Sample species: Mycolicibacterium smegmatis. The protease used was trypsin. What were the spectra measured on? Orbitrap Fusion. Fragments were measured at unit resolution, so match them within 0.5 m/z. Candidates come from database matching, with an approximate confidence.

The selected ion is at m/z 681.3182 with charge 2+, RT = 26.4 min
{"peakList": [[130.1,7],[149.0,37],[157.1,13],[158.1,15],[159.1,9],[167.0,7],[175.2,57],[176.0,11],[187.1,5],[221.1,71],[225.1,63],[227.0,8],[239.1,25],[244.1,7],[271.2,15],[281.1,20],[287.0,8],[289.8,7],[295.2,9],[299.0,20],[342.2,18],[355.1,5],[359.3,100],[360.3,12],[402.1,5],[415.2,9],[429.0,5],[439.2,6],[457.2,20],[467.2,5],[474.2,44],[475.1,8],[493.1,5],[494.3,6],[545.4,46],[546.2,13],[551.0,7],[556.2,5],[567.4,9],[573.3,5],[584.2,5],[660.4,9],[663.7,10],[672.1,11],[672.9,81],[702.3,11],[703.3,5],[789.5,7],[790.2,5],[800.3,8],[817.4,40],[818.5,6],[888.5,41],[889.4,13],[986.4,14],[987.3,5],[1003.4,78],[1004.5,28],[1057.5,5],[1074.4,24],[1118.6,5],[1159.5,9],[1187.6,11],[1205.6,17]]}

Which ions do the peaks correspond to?
359.3 -> y3 or b3; 1003.4 -> y9 or b9; 175.2 -> y1; 545.4 -> y5; 474.2 -> b4 or y4; 888.5 -> y8; 817.4 -> b7; 1074.4 -> b10; 457.2 -> b4-NH3 or y4-NH3; 342.2 -> b3-NH3; 1205.6 -> y11; 271.2 -> y2-NH3; 158.1 -> y1-NH3; 986.4 -> b9-NH3 or y9-NH3; 889.4 -> y8 M+1; 157.1 -> y1-H2O; 546.2 -> y5 M+1; 702.3 -> b6; 1187.6 -> b11; 672.1 -> p-H2O++; 660.4 -> y6; 1159.5 -> a11; 227.0 -> b2-NH3; 800.3 -> b7-NH3; 789.5 -> y7; 244.1 -> b2; 818.5 -> b7 M+1; 573.3 -> b5; 703.3 -> b6 M+1; 556.2 -> b5-NH3; 1118.6 -> y10; 1057.5 -> b10-NH3

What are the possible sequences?
RSDDVEDADALR
Probability: 99%

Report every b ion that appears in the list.
b2, b5, b6, b7, b10 and b11.

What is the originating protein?
Uncharacterized protein (MSMEI_5574, I7GFN8), residues 119 to 130 (shared; other genes: 1).

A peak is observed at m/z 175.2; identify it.
m/z 175.2 is labelled y1, which refers to the last residue (R), charge 1+.

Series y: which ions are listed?
y1, y5, y6, y7, y8, y10 and y11.